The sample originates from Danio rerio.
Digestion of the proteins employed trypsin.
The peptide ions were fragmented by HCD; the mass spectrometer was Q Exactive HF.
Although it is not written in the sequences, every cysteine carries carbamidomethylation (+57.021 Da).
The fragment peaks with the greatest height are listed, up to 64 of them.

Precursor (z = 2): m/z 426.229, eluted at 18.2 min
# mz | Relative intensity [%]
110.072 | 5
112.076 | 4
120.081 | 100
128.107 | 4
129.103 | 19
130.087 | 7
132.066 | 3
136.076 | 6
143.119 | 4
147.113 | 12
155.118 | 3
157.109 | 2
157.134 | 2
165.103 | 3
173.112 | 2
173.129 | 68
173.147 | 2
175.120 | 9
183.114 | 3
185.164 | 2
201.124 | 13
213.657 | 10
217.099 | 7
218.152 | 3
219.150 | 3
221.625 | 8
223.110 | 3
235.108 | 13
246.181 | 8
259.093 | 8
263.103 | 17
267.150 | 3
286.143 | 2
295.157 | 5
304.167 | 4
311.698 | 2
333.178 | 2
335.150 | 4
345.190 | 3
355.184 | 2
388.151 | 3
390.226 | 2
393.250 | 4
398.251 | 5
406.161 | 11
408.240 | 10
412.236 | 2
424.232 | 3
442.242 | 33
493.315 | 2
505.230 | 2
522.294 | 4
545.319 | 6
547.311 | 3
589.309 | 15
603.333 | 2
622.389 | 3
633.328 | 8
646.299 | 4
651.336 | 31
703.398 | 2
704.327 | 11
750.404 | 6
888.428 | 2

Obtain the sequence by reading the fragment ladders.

The precursor ion (m/z 426.229, charge 2+) has a neutral mass of 850.443 Da.

y ladder (C-terminus first), start = water + proton (19.018):
y1 147.113: +128.095 = K
y2 246.181: +99.068 = V
y3 393.250: +147.069 = F
y4 522.294: +129.044 = E
y5 651.336: +129.042 = E
y6 750.404: +99.068 = V
Whole peptide (MH+) minus the last y ion: 101.05 = T

The sequence assigned to this spectrum is TVEEFVK, and its computed mass is 850.444 Da.

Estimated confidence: near certain
Fragment ions: 120.08 -> F immonium, 129.10 -> y1-H2O, 130.09 -> y1-NH3, 147.11 -> y1, 173.13 -> a2, 183.11 -> b2-H2O, 201.12 -> b2, 246.18 -> y2, 259.09 -> internal EE, 388.15 -> internal EEF-H2O, 393.25 -> y3, 406.16 -> internal EEF, 505.23 -> internal VEEF, 522.29 -> y4, 633.33 -> y5-H2O, 651.34 -> y5, 750.40 -> y6